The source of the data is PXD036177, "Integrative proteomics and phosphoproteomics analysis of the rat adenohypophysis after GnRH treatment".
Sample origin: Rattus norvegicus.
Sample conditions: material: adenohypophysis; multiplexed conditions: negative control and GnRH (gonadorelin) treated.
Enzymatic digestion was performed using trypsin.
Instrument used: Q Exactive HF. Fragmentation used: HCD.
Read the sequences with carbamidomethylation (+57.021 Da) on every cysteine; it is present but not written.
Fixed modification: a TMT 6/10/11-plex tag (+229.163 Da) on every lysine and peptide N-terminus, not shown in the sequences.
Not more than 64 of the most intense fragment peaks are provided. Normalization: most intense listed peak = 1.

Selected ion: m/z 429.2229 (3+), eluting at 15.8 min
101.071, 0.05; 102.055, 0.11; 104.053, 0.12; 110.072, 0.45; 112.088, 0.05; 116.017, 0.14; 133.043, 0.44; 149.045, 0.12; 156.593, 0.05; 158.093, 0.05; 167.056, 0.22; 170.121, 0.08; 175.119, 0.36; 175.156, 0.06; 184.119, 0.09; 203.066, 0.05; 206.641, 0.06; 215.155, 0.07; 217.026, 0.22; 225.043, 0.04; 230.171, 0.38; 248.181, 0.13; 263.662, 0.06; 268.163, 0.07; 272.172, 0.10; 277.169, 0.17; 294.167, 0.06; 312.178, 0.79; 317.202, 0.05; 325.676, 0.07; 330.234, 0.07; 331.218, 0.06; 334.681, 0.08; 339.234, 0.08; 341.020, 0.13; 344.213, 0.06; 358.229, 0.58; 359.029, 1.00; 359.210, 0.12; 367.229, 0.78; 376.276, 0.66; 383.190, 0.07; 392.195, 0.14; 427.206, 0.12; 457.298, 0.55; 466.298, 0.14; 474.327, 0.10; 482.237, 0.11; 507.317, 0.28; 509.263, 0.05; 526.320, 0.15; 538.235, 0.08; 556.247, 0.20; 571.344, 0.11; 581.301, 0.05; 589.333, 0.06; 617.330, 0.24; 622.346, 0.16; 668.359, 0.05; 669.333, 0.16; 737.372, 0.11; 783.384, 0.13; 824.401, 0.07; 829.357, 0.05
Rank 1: QVCLEDHR - secure, 99%
Mods: only the fixed ones | Mass error: +1.6 ppm | Matched intensity: 43% | Backbone bonds with an ion: 7 of 7 | Neutral mass: 1284.647 Da
Interpreted peaks:
m/z 312.178: y2+
m/z 358.229: b1+
m/z 457.298: b2+
m/z 110.072: immonium H
m/z 133.043: immonium C(cam)
m/z 230.171: tag ion
m/z 175.119: y1+
m/z 617.330: b3+
m/z 556.247: y4+
m/z 669.333: y5+
m/z 427.206: y3+
m/z 102.055: immonium E
m/z 538.235: y4-H2O+
m/z 330.234: a1+
m/z 589.333: a3+
m/z 294.167: y2-H2O+
m/z 101.071: immonium Q
m/z 158.093: y1-NH3+
m/z 156.593: y2++
m/z 829.357: y6+
m/z 112.088: immonium R-NH3